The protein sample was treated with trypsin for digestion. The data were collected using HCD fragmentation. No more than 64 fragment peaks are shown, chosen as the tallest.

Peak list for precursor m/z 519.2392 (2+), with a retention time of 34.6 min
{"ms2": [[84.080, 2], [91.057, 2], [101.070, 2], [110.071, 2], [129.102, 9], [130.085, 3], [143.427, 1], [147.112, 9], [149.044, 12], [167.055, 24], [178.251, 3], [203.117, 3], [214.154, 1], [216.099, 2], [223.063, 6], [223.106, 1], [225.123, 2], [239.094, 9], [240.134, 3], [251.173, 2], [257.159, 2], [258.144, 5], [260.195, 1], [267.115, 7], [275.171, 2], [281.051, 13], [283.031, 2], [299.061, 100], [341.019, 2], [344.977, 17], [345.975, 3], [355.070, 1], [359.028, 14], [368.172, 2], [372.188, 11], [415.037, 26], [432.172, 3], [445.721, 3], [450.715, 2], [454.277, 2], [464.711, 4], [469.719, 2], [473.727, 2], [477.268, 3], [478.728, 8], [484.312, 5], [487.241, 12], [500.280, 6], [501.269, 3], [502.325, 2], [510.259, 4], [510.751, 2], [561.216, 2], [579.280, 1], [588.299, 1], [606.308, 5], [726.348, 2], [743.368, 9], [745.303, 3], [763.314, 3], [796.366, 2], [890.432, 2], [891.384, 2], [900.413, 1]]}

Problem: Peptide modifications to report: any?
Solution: Yes, the following: oxidation on M1.

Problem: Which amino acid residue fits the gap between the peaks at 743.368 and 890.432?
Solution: The match is phenylalanine (F): gap 147.064, residue mass 147.068.

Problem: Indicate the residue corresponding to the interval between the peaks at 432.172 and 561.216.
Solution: The spacing comes out at 129.044. That corresponds to glutamate (E), residue mass 129.043.

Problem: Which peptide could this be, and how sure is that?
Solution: M[Oxidation]FHETTQK (99%)

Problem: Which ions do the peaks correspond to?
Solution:
487.241  parent-64^2
372.188  y6^2
129.102  y1-18
743.368  y6
147.112  y1
267.115  a2
606.308  y5
258.144  y2-17
130.085  y1-17
432.172  b3
445.721  y7^2
763.314  b6
477.268  y4
745.303  b6-18
84.080  K-17 immonium
561.216  b4
101.070  Q immonium
110.071  H immonium
368.172  b3-64
890.432  y7
275.171  y2
891.384  b7
726.348  y6-17
257.159  y2-18
588.299  y5-18

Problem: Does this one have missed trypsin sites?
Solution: Zero missed sites.

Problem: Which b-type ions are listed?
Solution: b3, b4, b6 and b7.